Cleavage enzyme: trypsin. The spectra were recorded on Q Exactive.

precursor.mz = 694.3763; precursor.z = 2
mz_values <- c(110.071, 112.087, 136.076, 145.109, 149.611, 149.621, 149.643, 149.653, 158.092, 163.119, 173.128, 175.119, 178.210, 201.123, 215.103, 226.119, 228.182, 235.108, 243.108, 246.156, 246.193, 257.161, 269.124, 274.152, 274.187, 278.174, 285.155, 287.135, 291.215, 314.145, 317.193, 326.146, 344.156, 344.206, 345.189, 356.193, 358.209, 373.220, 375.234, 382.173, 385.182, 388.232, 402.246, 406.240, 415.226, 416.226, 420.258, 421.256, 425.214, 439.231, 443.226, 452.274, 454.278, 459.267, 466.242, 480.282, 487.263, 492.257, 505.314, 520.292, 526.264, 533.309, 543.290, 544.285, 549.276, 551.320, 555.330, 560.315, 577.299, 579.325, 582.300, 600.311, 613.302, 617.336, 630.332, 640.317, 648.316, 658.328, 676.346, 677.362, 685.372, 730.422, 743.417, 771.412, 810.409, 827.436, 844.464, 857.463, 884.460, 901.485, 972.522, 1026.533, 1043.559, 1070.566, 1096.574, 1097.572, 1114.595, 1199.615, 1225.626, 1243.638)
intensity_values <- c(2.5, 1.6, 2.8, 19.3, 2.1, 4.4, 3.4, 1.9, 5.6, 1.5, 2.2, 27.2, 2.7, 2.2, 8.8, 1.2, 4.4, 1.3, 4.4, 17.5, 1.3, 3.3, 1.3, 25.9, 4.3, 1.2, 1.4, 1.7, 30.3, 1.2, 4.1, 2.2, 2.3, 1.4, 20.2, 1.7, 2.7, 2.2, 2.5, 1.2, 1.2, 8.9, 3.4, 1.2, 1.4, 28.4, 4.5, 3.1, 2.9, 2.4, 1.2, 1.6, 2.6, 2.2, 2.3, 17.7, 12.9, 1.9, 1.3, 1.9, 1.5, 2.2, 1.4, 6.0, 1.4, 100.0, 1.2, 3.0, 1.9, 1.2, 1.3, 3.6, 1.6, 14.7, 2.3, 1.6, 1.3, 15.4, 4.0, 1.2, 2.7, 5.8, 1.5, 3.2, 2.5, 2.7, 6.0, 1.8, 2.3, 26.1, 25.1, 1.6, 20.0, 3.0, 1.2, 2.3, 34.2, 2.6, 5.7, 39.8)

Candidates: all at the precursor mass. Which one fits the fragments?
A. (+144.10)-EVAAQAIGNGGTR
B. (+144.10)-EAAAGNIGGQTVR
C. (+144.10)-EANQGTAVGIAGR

Answer: B

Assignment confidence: 99%
Labelled peaks: {"112.09": "immonium R-NH3", "145.11": "intact tag", "158.09": "y1-NH3", "173.13": "int(TV-CO)", "175.12": "y1", "201.12": "int(TV)", "243.11": "int(AGN)", "246.16": "a1", "257.16": "y2-NH3", "269.12": "int(GQT-H2O)", "274.15": "b1", "274.19": "y2", "285.16": "int(GNI)", "287.14": "int(GQT)", "314.15": "int(AAGN)", "317.19": "a2", "344.16": "int(GGQT)", "345.19": "b2", "356.19": "int(AGNI)", "358.21": "y3-NH3", "375.23": "y3", "388.23": "a3", "416.23": "b3", "459.27": "a4", "487.26": "b4", "543.29": "y5-NH3", "544.29": "b5", "560.32": "y5", "600.31": "y6-NH3", "617.34": "y6", "630.33": "a6", "640.32": "b6-H2O", "658.33": "b6", "685.37": "prec-H2O++", "730.42": "y7", "743.42": "a7", "771.41": "b7", "827.44": "y8-NH3", "844.46": "y8", "884.46": "y9-NH3", "901.49": "y9", "972.52": "y10", "1026.53": "y11-NH3", "1043.56": "y11", "1097.57": "y12-NH3", "1114.60": "y12"}